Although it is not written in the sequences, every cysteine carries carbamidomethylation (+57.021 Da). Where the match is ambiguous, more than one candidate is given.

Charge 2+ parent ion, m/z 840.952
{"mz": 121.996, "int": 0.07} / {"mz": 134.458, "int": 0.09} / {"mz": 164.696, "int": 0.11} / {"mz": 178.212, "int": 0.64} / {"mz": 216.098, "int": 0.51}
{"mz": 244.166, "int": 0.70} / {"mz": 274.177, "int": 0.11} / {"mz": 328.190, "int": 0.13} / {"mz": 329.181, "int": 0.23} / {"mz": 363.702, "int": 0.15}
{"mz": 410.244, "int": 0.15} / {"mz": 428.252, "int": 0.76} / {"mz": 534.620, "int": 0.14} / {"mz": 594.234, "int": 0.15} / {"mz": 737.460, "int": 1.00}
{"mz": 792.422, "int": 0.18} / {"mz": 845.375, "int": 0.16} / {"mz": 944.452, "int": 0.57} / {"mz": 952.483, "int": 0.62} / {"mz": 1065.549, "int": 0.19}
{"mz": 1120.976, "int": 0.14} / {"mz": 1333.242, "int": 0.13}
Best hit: SQLYDTHVPLVPSPK (90%)
Elemental formula: C77H121N19O23
Calculated mass: 1679.8883 Da
Bond coverage: 6 of 14
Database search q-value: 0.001
Observed mass: 1679.889 Da
Stretches of unproven order: S1-Q2, Y4-H7, P9-V11, P12-S13, P14-K15
Peak identities:
{"mz": 121.996, "int": 0.07} "n/a" / {"mz": 134.458, "int": 0.09} "n/a" / {"mz": 164.696, "int": 0.11} "n/a" / {"mz": 178.212, "int": 0.64} "n/a" / {"mz": 216.098, "int": 0.51} "b2"
{"mz": 244.166, "int": 0.70} "y2" / {"mz": 274.177, "int": 0.11} "n/a" / {"mz": 328.190, "int": 0.13} "n/a" / {"mz": 329.181, "int": 0.23} "b3" / {"mz": 363.702, "int": 0.15} "n/a"
{"mz": 410.244, "int": 0.15} "y4-H2O" / {"mz": 428.252, "int": 0.76} "y4" / {"mz": 534.620, "int": 0.14} "n/a" / {"mz": 594.234, "int": 0.15} "n/a" / {"mz": 737.460, "int": 1.00} "y7"
{"mz": 792.422, "int": 0.18} "n/a" / {"mz": 845.375, "int": 0.16} "b7" / {"mz": 944.452, "int": 0.57} "b8" / {"mz": 952.483, "int": 0.62} "n/a" / {"mz": 1065.549, "int": 0.19} "n/a"
{"mz": 1120.976, "int": 0.14} "n/a" / {"mz": 1333.242, "int": 0.13} "n/a"

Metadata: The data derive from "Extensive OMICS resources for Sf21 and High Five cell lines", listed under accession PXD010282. The study covers Spodoptera frugiperda and Trichoplusia ni. Conditions of this sample: strain: High Five; material: cells; extract: tryptic peptides, high pH reversed-phase prefractionated; method: MaxQuant Andromeda peak list, HCD FTMS. Digest: trypsin. Fragment m/z values are singly charged equivalents where a charge could be assigned, and as recorded otherwise.